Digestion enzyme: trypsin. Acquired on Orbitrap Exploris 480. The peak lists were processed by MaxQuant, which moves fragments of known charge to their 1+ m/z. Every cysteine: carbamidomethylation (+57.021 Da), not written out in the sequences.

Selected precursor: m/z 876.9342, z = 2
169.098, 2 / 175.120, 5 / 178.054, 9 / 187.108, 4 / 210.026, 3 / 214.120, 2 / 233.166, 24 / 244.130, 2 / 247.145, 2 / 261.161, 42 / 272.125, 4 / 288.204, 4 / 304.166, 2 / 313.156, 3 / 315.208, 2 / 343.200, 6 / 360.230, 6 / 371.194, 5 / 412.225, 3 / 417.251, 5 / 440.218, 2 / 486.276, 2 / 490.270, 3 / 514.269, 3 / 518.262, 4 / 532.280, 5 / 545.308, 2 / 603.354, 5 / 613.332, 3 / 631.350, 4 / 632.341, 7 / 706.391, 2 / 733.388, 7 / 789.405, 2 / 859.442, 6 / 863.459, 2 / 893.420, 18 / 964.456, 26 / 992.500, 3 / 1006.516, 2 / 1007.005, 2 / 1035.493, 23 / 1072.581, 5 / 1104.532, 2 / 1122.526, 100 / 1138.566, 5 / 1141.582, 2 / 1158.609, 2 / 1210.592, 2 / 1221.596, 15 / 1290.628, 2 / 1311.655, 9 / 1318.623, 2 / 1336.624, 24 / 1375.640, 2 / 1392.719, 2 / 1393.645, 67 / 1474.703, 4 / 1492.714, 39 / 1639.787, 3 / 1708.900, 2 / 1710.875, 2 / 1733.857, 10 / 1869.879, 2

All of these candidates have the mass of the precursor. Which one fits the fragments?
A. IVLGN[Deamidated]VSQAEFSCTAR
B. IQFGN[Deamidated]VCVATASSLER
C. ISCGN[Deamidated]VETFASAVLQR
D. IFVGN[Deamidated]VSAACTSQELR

IFVGN[Deamidated]VSAACTSQELR, candidate D. Matches among the b and y ions: 2 for A, 5 for B, 3 for C and 19 for D.

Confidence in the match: 0.99
Assigned peaks: 169.098 -> internal VS-H2O, 175.120 -> y1, 187.108 -> internal VS, 233.166 -> a2, 247.145 -> internal FV, 261.161 -> b2, 272.125 -> internal VGN[Deamidated], 288.204 -> y2, 304.166 -> internal FVG, 360.230 -> b3, 371.194 -> internal QEL, 417.251 -> b4, 514.269 -> b5-H2O, 532.280 -> b5, 545.308 -> y4, 603.354 -> a6, 613.332 -> b6-H2O, 631.350 -> b6, 632.341 -> y5, 733.388 -> y6, 893.420 -> y7, 964.456 -> y8, 1035.493 -> y9, 1122.526 -> y10, 1221.596 -> y11, 1318.623 -> b13-H2O, 1336.624 -> b13, 1375.640 -> y13-H2O, 1393.645 -> y13, 1474.703 -> y14-H2O, 1492.714 -> y14, 1639.787 -> y15